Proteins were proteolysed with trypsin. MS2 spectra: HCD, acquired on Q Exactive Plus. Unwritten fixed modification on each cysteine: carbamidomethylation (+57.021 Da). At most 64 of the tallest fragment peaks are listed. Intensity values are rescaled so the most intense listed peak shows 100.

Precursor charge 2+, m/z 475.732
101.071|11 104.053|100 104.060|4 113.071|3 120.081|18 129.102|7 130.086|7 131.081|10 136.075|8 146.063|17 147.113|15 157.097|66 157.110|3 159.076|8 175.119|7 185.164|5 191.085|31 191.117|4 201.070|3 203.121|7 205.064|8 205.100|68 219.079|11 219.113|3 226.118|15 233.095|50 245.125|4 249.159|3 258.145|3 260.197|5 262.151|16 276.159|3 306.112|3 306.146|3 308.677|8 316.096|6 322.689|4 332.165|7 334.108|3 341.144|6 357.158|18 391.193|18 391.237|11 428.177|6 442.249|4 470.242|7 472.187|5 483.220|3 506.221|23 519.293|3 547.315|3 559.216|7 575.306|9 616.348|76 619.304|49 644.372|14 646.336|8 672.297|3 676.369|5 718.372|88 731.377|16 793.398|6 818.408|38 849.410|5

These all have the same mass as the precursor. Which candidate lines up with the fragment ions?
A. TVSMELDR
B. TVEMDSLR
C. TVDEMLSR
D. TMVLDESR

The peptide is TMVLDESR (D). Matches among the b and y ions: 3 for A, 2 for B, 3 for C and 9 for D.

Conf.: 0.99
Peak assignments: 104.053 [imm. M], 157.110 [y1-H2O], 175.119 [y1], 205.100 [a2], 233.095 [b2], 245.125 [y2-NH3], 262.151 [y2], 332.165 [b3], 391.193 [y3], 506.221 [y4], 619.304 [y5], 718.372 [y6], 849.410 [y7]